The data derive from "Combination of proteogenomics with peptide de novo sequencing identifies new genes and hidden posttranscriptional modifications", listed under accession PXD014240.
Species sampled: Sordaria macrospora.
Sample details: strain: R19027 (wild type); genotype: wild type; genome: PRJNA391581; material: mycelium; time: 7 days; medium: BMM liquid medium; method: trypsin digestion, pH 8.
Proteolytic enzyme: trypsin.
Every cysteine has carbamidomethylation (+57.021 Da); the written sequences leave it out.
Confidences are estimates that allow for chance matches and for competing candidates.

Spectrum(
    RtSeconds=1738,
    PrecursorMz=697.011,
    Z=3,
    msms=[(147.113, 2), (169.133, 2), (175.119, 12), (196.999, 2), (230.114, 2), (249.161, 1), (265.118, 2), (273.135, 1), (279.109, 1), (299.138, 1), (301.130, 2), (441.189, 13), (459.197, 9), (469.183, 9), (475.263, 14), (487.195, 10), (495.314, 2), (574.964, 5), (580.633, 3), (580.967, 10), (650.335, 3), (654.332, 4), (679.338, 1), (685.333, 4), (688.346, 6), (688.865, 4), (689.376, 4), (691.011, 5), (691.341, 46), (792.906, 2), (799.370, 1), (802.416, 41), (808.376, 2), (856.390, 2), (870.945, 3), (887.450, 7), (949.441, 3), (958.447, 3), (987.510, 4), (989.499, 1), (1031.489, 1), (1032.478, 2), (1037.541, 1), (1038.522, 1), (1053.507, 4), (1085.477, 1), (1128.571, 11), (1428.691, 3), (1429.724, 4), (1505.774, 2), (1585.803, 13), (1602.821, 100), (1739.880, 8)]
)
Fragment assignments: y1 at 175.12, int(YH-CO) at 273.14, int(YH) at 301.13, a4 at 459.20, b4-H2O at 469.18, y4 at 475.26, b4 at 487.20, y15 3+ at 580.63, y12 2+ at 688.87, prec-H2O 3+ at 691.01, prec-NH3 3+ at 691.34, y14-H2O 2+ at 792.91, b14-NH3 2+ at 799.37, y8 at 887.45, b17-NH3 2+ at 949.44, b9-H2O at 1085.48, y13 at 1505.77, y14-NH3 at 1585.80, y14 at 1602.82, y15 at 1739.88
Ranking:
1. EGYHPEAYRVPSLDGKDR | strong, 90%
Modifications: none
Bond coverage: 7 of 17
Protein: Uncharacterized protein (SMACR_01267, A0A8S9A063)
Position in protein: 610-627
Protein's organism: Sordaria macrospora